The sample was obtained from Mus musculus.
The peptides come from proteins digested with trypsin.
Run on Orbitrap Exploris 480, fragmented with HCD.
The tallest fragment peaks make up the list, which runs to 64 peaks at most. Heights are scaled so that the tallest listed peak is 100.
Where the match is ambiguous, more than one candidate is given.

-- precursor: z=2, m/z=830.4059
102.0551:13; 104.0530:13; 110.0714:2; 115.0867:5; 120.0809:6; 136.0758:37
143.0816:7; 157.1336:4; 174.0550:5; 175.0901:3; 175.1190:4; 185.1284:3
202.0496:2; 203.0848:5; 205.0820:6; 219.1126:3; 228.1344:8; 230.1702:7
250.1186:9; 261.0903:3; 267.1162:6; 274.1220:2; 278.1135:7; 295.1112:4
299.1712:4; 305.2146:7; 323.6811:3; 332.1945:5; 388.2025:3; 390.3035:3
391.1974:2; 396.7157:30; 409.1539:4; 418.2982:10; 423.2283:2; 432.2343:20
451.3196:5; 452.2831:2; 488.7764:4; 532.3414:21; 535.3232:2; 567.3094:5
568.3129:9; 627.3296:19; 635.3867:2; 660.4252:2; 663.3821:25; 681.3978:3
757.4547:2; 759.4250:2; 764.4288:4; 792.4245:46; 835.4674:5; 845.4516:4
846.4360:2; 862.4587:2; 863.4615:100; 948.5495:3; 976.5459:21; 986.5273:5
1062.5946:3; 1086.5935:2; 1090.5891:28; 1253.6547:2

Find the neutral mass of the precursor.
Neutral mass = 2 × (m/z − 1.00728) = 1658.797 Da.

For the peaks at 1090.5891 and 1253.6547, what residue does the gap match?
Peak-to-peak difference 163.0656; matches tyrosine (Y), residue mass 163.0633.

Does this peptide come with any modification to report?
Yes. Mods: a TMTpro tag on the N-terminus.

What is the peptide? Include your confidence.
[TMTpro]-LNMEAINYMAAD (0.99)

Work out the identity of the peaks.
102.0551 is imm E, 104.0530 is imm M, 115.0867 is AA-CO internal, 136.0758 is imm Y, 143.0816 is AA internal, 157.1336 is AI-CO internal, 175.0901 is MA-CO internal, 185.1284 is AI internal, 203.0848 is MA internal, 205.0820 is y2, 228.1344 is IN internal, 250.1186 is NY-CO internal, 261.0903 is ME internal, 267.1162 is YM-CO internal, 274.1220 is MAA internal, 278.1135 is NY internal, 295.1112 is YM internal, 299.1712 is AIN internal, 305.2146 is intact tag, 390.3035 is a1, 391.1974 is INY internal, 409.1539 is NYM internal, 418.2982 is b1, 532.3414 is b2, 635.3867 is a3, 663.3821 is b3, 764.4288 is a4, 792.4245 is b4, 835.4674 is a5, 845.4516 is b5-H2O, 846.4360 is b5-NH3, 863.4615 is b5, 948.5495 is a6, 976.5459 is b6, 1062.5946 is a7, 1090.5891 is b7, 1253.6547 is b8

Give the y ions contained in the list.
y2.

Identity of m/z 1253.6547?
That's b8 at m/z 1253.6547, in other words the first 8 residues (LNMEAINY), charge 1+.